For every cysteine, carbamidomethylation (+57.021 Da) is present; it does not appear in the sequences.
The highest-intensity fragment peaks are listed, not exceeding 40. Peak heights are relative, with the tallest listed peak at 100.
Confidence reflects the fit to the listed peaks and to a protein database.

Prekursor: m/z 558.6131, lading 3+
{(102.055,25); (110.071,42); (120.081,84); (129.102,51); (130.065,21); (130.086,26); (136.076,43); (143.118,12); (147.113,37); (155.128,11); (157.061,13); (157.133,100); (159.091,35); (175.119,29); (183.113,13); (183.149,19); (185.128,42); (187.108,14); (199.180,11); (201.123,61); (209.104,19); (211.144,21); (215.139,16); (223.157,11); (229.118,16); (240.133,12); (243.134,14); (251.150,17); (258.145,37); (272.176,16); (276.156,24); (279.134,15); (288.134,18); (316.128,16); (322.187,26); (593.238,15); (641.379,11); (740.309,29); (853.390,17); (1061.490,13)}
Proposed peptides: {"ALEWLAHIFSN[+0.9840]DEK": "99%"}
Mods: deamidation on N11
Formula: C77H112N18O24
Theoretical neutral mass: 1672.8097 Da
Mass error: +4.6 ppm
Share of listed intensity explained: 68%
Protein match: Immunoglobulin heavy variable 2-26 (IGHV2-26, A0A0B4J1V2)
Residues: 65-78
Protein's organism: Homo sapiens
Order taken from the database: A1-L2, E3-L5, A6-H7, S10-D12
Interpreted peaks: immonium E 102.055, immonium H 110.071, immonium F 120.081, y1-H2O 129.102, y1-NH3 130.086, y1 147.113, a2 157.133, immonium W 159.091, b2 185.128, AH internal 209.104, LE-CO internal 215.139, HI-CO internal 223.157, LE internal 243.134, HI internal 251.150, y2-H2O 258.145, y2 276.156, EW-CO internal 288.134, EW internal 316.128, LAH internal 322.187, y5 593.238, y6 740.309, y7 853.390, y9 1061.490

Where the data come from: Source organism: Homo sapiens. Sample details: material: breast tumour tissue (FFPE) spiked with super-SILAC mix. Cleavage enzyme: trypsin. Fragmentation was done with HCD.